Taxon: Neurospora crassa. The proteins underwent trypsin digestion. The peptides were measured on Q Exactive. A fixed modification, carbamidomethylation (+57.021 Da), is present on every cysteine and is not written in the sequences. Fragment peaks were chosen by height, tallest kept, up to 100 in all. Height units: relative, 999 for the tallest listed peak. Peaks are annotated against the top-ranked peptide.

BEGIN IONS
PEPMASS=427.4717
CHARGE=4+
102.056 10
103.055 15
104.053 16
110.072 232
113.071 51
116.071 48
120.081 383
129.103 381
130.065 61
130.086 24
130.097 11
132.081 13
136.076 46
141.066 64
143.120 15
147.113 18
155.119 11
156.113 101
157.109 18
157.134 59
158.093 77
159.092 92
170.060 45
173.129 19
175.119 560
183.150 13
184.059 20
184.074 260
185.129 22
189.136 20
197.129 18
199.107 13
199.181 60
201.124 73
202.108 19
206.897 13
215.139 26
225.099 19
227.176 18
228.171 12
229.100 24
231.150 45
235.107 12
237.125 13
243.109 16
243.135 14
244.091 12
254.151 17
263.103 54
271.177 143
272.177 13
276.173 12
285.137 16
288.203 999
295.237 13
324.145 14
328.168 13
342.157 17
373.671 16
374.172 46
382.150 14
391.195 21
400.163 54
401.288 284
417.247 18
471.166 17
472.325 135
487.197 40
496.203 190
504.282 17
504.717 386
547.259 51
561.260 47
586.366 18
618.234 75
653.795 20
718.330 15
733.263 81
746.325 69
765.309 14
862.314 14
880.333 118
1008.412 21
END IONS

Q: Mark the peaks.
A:
175.12: y1 +R
288.20: y2 +I
401.29: y3 +I
472.33: y4 +A
586.37: y5 +N
276.17: b2 +KF
391.20: b3 +D
746.33: b6 +MSH
373.67: b6++
1008.41: b8 +FD
504.72: b8++
561.26: b9++ +L
653.80: b11++ +NA
157.11: y1-H2O
158.09: y1-NH3
271.18: y2-NH3
374.17: b3-NH3
496.20: b8-NH3++
718.33: a6
157.13: internal-AI-CO
185.13: internal-AI
199.18: internal-II-CO
225.10: internal-SH
227.18: internal-II
235.11: internal-FD-CO
263.10: internal-FD
285.14: internal-HF
400.16: internal-HFD
471.17: internal-DMSH
487.20: internal-SHFD
104.05: Imm-M
110.07: Imm-H
120.08: Imm-F

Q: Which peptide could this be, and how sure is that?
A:
1. KFDMSHFDLNAIIR | secure

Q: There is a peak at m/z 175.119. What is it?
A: Ion: y1. m/z: 175.119. Corresponds to the last residue (R), charge 1+.

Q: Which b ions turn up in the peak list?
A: b2, b3, b6, b8, b9 and b11.

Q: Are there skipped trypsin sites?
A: Missed sites: 1, after K1.

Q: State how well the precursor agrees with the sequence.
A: The m/z calculates to 427.4725, so the error is -1.9 ppm.